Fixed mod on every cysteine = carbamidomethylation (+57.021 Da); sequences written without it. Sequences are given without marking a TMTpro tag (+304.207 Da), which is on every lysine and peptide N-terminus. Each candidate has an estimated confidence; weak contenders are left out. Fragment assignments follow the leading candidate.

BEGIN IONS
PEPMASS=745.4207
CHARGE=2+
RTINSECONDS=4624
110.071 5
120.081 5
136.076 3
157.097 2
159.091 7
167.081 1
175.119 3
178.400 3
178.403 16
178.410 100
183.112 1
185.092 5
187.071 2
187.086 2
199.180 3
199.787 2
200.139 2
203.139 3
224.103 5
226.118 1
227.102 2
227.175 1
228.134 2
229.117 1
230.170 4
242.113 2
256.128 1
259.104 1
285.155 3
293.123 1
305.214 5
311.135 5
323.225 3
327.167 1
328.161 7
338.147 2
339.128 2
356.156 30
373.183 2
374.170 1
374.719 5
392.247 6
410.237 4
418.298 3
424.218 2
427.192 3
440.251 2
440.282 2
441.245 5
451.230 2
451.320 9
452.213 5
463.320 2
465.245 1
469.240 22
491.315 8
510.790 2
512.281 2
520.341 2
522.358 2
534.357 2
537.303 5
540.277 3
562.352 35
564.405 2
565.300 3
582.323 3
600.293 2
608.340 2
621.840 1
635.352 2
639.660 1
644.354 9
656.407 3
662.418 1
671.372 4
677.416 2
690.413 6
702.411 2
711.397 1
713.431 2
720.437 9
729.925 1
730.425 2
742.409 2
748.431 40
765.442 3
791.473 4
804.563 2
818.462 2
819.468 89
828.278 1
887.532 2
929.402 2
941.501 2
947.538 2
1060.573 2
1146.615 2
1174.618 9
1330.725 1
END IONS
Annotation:
y2 +LA	203.14
y7	671.37
y8 +A	742.41
b1 +S	392.25
b2 +V	491.32
b3 +A	562.35
b4 +W	748.43
b5 +A	819.47
b8 +PSG	1060.57
b9 +N	1174.62
b4-H2O	730.43
a2	463.32
a3	534.36
a4	720.44
a5	791.47
a9	1146.62
internal PSG-H2O	224.10
internal PSG	242.11
internal APS	256.13
internal SGN	259.10
internal GNL	285.16
internal PSGN	356.16
internal PSGNL	469.24
internal PSGNLL	582.32
W immonium	159.09
tag ion	305.21
Proposed peptides:
1. SVAWAPSGNLLA [near certain]
Elemental formula: C62[13C]7H109N15[15N]2O19
Cleavages seen: 8 of 11
Source protein: Probable cytosolic iron-sulfur protein assembly protein CIAO1 (CIAO1, O76071)
Position in protein: 110-121
Measured neutral mass: 1488.827 Da
Specificity: one end was not made by the enzyme
Residues the ladder does not order: P6-G8, L11-A12

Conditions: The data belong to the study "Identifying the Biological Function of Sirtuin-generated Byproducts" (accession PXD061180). organism=Homo sapiens. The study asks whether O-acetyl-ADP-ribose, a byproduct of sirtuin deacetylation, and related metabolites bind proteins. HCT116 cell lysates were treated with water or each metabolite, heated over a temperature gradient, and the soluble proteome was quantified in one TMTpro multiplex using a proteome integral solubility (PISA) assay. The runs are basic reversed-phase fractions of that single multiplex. Conditions of this sample: strain: HCT116; material: cell lysate; extract: soluble fraction after 48-58 °C heat gradient; multiplexed treatments: water control, O-acetyl-ADP-ribose, ADP-ribose, nicotinamide, NAD, AMP (1 mM each). The digest was prepared with trypsin. MS/MS on Orbitrap Fusion Lumos, fragmentation by HCD.